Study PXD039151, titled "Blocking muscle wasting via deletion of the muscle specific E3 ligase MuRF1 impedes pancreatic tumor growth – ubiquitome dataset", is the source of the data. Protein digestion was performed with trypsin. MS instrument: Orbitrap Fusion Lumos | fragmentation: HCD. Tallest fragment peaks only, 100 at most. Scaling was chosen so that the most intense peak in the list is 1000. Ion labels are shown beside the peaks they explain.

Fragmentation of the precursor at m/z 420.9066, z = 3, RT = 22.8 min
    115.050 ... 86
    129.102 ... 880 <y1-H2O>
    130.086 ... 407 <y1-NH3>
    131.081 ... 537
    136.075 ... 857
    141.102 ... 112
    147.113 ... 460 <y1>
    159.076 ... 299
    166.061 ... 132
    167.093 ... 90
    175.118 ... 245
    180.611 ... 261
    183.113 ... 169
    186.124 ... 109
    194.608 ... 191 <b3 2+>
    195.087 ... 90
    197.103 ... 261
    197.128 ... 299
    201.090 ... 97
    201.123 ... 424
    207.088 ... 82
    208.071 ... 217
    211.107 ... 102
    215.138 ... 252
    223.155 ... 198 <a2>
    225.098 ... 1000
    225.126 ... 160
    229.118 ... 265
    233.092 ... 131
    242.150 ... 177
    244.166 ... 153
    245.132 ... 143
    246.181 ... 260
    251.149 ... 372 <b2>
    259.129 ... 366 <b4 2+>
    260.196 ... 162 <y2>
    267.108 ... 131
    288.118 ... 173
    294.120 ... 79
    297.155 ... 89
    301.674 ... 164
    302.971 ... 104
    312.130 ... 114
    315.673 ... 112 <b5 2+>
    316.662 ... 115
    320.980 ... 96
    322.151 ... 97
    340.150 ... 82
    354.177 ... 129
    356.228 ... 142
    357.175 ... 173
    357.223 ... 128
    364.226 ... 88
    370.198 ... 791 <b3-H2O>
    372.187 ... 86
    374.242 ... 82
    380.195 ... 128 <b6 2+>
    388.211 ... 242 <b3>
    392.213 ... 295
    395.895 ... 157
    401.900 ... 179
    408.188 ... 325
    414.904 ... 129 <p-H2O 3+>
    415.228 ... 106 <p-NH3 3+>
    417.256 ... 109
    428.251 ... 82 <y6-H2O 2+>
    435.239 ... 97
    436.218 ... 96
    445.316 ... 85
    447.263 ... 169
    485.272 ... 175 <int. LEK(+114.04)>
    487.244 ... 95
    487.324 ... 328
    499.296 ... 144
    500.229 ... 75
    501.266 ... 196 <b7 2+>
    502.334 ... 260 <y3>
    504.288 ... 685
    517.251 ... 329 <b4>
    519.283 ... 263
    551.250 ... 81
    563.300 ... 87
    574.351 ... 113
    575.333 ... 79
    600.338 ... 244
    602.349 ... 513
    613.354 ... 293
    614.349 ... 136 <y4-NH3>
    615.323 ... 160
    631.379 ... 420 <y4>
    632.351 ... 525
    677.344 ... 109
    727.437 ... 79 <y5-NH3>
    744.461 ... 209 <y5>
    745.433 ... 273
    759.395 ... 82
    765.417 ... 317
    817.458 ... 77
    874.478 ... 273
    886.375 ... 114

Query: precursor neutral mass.
(m/z − 1.00728) × 3 = 1259.698 Da.

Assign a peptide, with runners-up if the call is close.
HIHELEK(+114.04)IK (high, 99%)
Further peaks fit a co-eluting peptide: SHSGKYDLQVK/3 at m/z 421.22, with 225.098 (b2) | 246.181 (y2) | 312.130 (b3) | 374.242 (y3) | 487.324 (y4) | 602.349 (y5) | 765.417 (y6)